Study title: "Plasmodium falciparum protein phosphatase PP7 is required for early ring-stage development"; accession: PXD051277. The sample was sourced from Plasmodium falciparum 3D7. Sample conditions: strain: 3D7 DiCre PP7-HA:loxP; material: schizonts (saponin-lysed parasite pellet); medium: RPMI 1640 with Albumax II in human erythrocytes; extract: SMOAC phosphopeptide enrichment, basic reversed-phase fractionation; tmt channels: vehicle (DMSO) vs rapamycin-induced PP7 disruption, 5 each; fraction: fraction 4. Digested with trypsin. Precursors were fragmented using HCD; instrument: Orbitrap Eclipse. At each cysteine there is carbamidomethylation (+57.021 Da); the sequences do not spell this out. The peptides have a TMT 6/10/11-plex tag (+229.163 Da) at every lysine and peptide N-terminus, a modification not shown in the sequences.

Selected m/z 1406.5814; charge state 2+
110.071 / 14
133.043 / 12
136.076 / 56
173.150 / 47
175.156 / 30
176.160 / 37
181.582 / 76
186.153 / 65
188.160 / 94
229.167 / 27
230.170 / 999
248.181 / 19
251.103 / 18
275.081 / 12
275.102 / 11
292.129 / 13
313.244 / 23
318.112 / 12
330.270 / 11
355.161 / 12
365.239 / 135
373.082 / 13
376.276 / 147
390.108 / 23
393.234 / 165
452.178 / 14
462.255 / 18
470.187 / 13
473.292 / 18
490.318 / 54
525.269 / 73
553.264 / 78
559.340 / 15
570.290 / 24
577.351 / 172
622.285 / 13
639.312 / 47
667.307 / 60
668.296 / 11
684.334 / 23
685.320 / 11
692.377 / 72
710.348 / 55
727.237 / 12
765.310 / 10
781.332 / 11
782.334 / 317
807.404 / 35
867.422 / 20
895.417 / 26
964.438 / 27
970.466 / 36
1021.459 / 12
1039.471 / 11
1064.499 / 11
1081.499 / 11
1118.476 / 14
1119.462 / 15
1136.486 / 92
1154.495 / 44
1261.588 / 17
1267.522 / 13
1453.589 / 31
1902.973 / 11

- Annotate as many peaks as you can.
  376.28  y1
490.32  y2
577.35  y3
692.38  y4
807.40  y5
970.47  y6
1261.59  y8
393.23  b1
553.26  b2
667.31  b3
782.33  b4
895.42  b5
473.29  y2-17
559.34  y3-18
1081.50  y7-17
781.33  y11-17^2
765.31  b4-17
964.44  b6-98
1021.46  b7-98
1136.49  b8-98
1267.52  b9-98
1453.59  b11-98
365.24  a1
525.27  a2
639.31  a3
867.42  a5
275.08  internal-CN
292.13  internal-YQ
318.11  internal-DMA
390.11  internal-CND
133.04  immonium C(cam)
136.08  immonium Y
230.17  cleaved tag

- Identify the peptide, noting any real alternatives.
  YCNDLS[Phospho]GDMADYQYDDSNK
Posterior probability: 0.95

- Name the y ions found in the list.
  y1, y2, y3, y4, y5, y6 and y8.

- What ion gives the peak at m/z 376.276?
  The annotation at m/z 376.276 is y1, which stands for the last residue (K), charge 1+.

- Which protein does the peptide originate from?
  Uncharacterized protein (PF3D7_1448300, Q8IKZ0), residues 1034 to 1052.